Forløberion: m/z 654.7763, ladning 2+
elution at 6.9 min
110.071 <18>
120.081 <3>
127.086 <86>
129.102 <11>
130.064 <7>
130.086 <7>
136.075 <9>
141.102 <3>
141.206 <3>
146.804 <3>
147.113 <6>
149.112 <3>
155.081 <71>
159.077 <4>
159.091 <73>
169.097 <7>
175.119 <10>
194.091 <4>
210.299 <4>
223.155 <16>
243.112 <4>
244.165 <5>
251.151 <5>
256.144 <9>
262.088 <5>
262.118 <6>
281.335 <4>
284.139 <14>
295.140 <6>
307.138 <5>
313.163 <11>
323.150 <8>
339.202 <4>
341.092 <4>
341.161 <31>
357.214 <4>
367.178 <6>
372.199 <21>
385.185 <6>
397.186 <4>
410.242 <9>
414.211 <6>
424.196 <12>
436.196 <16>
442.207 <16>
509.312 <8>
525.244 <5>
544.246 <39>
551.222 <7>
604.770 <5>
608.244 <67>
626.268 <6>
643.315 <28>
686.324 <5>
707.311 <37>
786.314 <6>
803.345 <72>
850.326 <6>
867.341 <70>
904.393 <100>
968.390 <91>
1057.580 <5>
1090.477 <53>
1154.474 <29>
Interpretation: GPWTC(cam)VGDM(ox)NR 99%
Modified residues: carbamidomethylation on C5 and oxidation on M9; Formula: C53H81N17O18S2; Calculated monoisotopic mass: 1307.5387 Da; Error: -0.5 ppm; Explained intensity: 83%; Bond coverage: 9 of 10; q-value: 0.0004; Observed mass: 1307.538 Da
Fragment annotation:
- 175.12: y1
- 436.20: y3
- 551.22: y4
- 608.24: y5
- 707.31: y6
- 867.34: y7
- 968.39: y8
- 1154.47: y9
- 626.27: y10++
- 155.08: b2
- 341.16: b3
- 442.21: b4
- 372.20: y3-CH4SO
- 544.25: y5-CH4SO
- 643.32: y6-CH4SO
- 803.35: y7-CH4SO
- 850.33: y7-NH3
- 904.39: y8-CH4SO
- 1090.48: y9-CH4SO
- 323.15: b3-H2O
- 424.20: b4-H2O
- 127.09: a2
- 313.16: a3
- 414.21: a4
- 256.14: int. PW-CO
- 284.14: int. PW
- 367.18: int. PWT-H2O
- 385.19: int. PWT
- 159.09: imm(W)

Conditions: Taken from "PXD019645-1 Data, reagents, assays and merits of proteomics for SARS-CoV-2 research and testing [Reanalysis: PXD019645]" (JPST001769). Proteolysis: trypsin. Spectra were acquired on Orbitrap Fusion Lumos.